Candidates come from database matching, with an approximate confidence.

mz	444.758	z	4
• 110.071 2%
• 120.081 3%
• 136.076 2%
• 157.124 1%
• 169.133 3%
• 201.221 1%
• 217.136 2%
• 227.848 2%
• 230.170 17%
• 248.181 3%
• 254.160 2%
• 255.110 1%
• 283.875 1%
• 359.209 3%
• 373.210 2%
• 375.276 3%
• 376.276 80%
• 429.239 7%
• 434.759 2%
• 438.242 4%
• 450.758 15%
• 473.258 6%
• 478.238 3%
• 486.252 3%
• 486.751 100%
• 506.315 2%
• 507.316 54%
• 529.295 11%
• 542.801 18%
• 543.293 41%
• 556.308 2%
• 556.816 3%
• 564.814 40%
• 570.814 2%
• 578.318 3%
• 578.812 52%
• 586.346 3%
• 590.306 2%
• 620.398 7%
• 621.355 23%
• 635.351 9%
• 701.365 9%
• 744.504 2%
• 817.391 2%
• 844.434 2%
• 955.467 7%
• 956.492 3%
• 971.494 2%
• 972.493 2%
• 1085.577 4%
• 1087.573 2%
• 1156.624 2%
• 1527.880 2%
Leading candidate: [TMT6plex]-ENLDRDIALMK[TMT6plex] (confidence 99%)
PTMs: a TMT 6/10/11-plex tag on the N-terminus and a TMT 6/10/11-plex tag on K11
Backbone bonds with an ion: 10 of 10
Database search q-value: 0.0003
Protein: Prothrombin (F2, P00734)
Precursor neutral mass: 1775.003 Da
Order not shown by the fragments: none
Ion assignments:
mz,ion
230.17,tag ion
254.16,y2²⁺
359.21,b1
376.28,y1
429.24,b5²⁺
473.26,b2
478.24,b6-NH3²⁺
486.75,b6²⁺
507.32,y2
543.29,b7²⁺
578.81,b8²⁺
586.35,b3
620.40,y3
635.35,b9²⁺
701.37,b4
955.47,b6-NH3
972.49,b6
1085.58,b7
1156.62,b8

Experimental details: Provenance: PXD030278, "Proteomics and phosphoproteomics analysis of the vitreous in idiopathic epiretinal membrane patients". The sample derives from Homo sapiens. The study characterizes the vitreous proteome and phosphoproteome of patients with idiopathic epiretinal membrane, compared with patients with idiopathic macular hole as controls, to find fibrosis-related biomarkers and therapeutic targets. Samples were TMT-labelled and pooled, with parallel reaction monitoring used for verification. For digestion, trypsin was used. Acquired on Orbitrap Exploris 480 with HCD.